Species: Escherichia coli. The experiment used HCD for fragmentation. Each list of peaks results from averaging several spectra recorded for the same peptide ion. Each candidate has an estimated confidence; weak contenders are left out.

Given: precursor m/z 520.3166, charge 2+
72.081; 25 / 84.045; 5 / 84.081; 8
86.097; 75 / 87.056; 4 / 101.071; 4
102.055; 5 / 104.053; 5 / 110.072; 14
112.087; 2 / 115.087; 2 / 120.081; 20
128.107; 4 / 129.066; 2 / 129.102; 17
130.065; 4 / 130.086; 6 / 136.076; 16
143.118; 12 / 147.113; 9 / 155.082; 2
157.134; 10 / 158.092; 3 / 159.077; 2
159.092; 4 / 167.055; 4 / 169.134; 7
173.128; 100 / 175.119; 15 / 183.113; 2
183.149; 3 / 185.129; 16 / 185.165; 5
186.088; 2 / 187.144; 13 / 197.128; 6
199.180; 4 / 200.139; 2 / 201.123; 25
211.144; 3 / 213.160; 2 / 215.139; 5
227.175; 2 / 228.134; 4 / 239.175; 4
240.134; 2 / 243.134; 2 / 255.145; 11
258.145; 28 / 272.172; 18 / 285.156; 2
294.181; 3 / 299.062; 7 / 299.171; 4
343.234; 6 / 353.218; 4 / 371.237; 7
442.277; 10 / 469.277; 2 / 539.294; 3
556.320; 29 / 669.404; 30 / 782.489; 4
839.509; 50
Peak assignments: 72.081 (imm V), 86.097 (imm L/I), 87.056 (imm N), 112.087 (imm R-NH3), 158.092 (y1-NH3), 169.134 (internal VP-CO), 173.128 (a2), 175.119 (y1), 183.113 (b2-H2O), 186.088 (internal NA), 197.128 (internal VP), 199.180 (internal LL-CO), 200.139 (internal LN-CO), 201.123 (b2), 227.175 (internal LL), 228.134 (internal LN), 240.134 (b3-H2O), 255.145 (y2-NH3), 258.145 (b3), 272.172 (y2), 285.156 (internal NAV), 299.171 (internal LNA), 353.218 (b4-H2O), 442.277 (y4), 539.294 (y5-NH3), 556.320 (y5), 782.489 (y7), 839.509 (y8)
Candidate sequences:
- SIGLLNAVPR (confident, 99%)
Modifications: none; Elemental formula: C46H82N14O13; Theoretical neutral mass: 1038.6186 Da; Bonds covered: 6 of 9; Protein's organism: Escherichia coli; Stretches of unproven order: S1-I2, A7-V8